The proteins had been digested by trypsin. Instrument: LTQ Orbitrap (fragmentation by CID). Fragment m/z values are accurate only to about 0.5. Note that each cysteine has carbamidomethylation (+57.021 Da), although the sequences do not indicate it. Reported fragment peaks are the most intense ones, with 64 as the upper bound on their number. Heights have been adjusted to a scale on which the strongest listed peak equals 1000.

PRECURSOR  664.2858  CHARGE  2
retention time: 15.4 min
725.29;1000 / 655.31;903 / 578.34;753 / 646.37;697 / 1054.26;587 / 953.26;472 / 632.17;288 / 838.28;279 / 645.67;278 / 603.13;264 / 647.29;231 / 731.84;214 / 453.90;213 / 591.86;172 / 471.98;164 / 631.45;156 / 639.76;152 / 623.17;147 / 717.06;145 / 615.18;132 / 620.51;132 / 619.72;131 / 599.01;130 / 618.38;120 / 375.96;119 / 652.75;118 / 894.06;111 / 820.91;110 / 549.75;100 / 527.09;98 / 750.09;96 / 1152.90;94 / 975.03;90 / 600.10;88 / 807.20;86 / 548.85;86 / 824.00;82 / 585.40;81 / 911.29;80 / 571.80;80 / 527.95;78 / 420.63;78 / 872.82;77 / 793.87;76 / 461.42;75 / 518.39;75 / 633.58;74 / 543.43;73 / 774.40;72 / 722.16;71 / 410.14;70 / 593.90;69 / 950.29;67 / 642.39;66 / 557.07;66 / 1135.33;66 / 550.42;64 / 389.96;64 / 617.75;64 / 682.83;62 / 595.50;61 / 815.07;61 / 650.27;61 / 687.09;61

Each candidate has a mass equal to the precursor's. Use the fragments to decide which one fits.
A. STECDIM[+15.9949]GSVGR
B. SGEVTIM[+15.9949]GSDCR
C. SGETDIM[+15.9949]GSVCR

Candidate C.

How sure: 99%
Annotated peaks: b5-H2O (471.98) | y5 (578.34) | b6 (603.13) | p-H2O 2+ (655.31) | a7 (722.16) | y6 (725.29) | b7 (750.09) | b8 (807.20) | y7 (838.28) | b9 (894.06) | y8 (953.26) | y9 (1054.26) | b11-H2O (1135.33)